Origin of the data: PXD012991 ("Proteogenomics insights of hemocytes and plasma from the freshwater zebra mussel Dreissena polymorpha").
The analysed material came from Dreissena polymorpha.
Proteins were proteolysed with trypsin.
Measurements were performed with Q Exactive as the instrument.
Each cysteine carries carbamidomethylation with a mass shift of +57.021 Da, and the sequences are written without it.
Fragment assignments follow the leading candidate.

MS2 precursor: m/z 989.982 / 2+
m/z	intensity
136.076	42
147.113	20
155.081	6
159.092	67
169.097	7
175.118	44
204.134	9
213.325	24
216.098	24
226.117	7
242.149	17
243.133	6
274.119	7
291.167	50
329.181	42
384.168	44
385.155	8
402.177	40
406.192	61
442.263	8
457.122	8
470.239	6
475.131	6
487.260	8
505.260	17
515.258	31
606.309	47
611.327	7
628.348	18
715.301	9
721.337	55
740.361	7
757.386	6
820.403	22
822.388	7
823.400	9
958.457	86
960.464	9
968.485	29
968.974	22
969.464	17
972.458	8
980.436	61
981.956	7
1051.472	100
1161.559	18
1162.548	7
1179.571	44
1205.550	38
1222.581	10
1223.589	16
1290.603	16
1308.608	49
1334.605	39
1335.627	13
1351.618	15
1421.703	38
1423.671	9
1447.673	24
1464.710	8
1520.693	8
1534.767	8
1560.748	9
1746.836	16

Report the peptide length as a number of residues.
The peptide has 17 residues.

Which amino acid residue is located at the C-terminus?
Lysine (K)

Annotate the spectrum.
[(147.113, "y1 +K"), (204.134, "y2 +G"), (291.167, "y3 +S"), (406.192, "y4 +D"), (505.260, "y5 +V"), (606.309, "y6 +T"), (721.337, "y7 +D"), (820.403, "y8 +V"), (980.436, "y9 +C"), (1051.472, "y10 +A"), (1222.581, "y11 +K(carb)"), (1351.618, "y12 +E"), (1464.710, "y13 +L"), (274.119, "b2 +WS"), (402.177, "b3 +Q"), (515.258, "b4 +L"), (628.348, "b5 +L"), (757.386, "b6 +E"), (1205.550, "y11-NH3"), (1447.673, "y13-NH3"), (1560.748, "y14-NH3"), (384.168, "b3-H2O"), (385.155, "b3-NH3"), (740.361, "b6-NH3"), (216.098, "internal-SQ"), (242.149, "internal-QL"), (243.133, "internal-LE"), (329.181, "internal-SQL"), (442.263, "internal-SQLL"), (159.092, "imm. W")]

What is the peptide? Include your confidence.
* WSQLLEK(carb)ACVDTVDSGK [0.90]

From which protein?
Isocitrate dehydrogenase [NADP] (DPMN_020982, A0A9D4NM55), residues 392 to 408.

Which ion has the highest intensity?
At m/z 1051.472: y10, corresponding to the last 10 residues (ACVDTVDSGK), charge 1+.

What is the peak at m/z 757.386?
m/z 757.386 is identified as b6, representing the first 6 residues (WSQLLE), charge 1+.

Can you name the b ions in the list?
b2, b3, b4, b5 and b6.